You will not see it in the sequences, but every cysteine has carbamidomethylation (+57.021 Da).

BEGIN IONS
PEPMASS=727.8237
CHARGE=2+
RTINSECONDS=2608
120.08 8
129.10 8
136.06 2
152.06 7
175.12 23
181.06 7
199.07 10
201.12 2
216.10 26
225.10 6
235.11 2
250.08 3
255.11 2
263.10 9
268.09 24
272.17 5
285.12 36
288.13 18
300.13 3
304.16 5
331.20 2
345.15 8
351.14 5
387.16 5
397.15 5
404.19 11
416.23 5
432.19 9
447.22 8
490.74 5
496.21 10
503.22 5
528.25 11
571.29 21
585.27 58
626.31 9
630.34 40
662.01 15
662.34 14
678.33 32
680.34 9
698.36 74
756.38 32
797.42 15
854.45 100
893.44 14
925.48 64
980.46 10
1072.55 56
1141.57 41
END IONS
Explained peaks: 175.12 y1+, 304.16 y2+, 528.25 y4+, 585.27 y5+, 698.36 y6+, 797.42 y7+, 854.45 y8+, 925.48 y9+, 1072.55 y10+, 216.10 b2+, 1141.57 y11-H3PO4+, 571.29 y11-H3PO4++, 199.07 b2-NH3+, 285.12 b3-H3PO4+, 432.19 b4-H3PO4+, 503.22 b5-H3PO4+, 225.10 int. SH, 120.08 imm. F
First choice: SQS(ph)FAGVLGSHER
Assignment confidence: confident, 99%
PTMs: phosphorylation on S3
Mass error: -1.6 ppm
Intensity explained: 63%
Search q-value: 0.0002
Species: Homo sapiens
Order taken from the database: S1-Q2, S10-H11

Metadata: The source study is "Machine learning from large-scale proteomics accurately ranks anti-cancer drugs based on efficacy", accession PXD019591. The sample under study is from Homo sapiens. Recorded for this sample: material: cancer cell line. The protease used was trypsin. The mass spectrometer was Q Exactive Plus.